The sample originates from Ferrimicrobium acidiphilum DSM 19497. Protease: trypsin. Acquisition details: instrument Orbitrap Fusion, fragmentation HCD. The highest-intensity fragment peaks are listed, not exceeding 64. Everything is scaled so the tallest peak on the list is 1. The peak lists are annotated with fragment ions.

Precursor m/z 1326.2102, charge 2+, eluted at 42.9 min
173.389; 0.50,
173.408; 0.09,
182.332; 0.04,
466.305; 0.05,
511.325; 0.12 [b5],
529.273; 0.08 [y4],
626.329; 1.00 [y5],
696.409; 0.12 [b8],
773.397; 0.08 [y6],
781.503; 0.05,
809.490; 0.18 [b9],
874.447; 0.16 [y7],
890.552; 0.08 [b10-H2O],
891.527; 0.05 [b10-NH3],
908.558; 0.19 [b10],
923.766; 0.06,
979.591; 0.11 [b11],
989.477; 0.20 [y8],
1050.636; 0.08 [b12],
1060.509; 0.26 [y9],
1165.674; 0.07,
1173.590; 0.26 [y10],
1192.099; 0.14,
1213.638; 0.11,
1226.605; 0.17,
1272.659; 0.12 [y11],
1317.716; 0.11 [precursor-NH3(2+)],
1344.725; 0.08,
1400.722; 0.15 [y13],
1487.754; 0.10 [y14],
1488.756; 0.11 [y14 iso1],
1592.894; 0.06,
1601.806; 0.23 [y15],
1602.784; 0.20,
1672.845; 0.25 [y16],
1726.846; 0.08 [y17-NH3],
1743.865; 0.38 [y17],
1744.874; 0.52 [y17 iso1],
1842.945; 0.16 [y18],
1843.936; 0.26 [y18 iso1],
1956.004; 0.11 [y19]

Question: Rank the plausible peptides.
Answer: LLQGVGGALVAANSGAVIADTFPPEQR (prob. 0.99)